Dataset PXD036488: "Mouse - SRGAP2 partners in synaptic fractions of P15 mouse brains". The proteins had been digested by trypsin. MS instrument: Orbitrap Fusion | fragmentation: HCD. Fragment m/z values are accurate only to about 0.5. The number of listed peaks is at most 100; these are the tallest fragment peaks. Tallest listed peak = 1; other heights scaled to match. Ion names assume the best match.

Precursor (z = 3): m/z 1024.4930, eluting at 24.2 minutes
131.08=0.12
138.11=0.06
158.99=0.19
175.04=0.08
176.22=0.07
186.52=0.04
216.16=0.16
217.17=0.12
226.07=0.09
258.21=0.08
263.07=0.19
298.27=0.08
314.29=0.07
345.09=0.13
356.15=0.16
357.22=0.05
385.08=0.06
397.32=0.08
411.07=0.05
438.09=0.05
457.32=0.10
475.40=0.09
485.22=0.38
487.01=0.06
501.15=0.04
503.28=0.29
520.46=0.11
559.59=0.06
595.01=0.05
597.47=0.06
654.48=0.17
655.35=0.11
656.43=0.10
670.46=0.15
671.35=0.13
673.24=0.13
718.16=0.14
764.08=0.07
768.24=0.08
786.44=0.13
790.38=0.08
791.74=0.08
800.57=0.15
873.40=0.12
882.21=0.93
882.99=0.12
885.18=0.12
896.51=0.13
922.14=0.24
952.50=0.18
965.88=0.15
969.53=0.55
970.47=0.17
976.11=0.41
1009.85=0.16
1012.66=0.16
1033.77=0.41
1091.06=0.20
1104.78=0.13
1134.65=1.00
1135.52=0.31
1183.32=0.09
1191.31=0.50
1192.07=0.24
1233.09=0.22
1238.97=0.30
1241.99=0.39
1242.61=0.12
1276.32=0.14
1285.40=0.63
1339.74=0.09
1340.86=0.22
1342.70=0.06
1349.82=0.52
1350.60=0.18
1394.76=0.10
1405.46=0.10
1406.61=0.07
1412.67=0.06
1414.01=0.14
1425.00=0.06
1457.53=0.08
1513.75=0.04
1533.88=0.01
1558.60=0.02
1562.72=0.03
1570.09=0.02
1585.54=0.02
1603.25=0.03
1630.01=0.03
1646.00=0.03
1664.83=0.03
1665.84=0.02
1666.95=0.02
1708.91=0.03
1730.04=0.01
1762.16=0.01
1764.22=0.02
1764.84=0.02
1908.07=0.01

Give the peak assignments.
| m/z | ion |
|---|---|
| 969.53 | y9 |
| 654.48 | y12 2+ +PKI |
| 1394.76 | y13 +S |
| 882.21 | y17 2+ |
| 1033.77 | y20 2+ +DST |
| 1091.06 | y21 2+ +D |
| 1134.65 | y22 2+ +S |
| 1191.31 | y23 2+ +L |
| 1241.99 | y24 2+ +T |
| 1285.40 | y25 2+ +S |
| 1349.82 | y26 2+ +E |
| 1414.01 | y27 2+ +Q |
| 1457.53 | y28 2+ +S |
| 158.99 | b2 +SA |
| 503.28 | b5 +SQE |
| 1764.84 | b18 |
| 1412.67 | b28 2+ |
| 952.50 | y9-NH3 |
| 1276.32 | y25-H2O 2+ |
| 1340.86 | y26-H2O 2+ |
| 356.15 | b4-H2O |
| 673.24 | b7-H2O |
| 786.44 | b8-H2O |
| 131.08 | a2 |
| 485.22 | b5-H2O or y9 2+ |
| 976.11 | y19 2+ or b29 3+ |
| 970.47 | y9 isotope |

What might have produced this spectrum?
SASQESTLSDDSTPPSSSPKIPGGPRQETK 99%

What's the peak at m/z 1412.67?
m/z 1412.67 is assigned as b28 2+, that is, the first 28 residues (SASQESTLSDDSTPPSSSPKIPGGPRQE), charge 2+.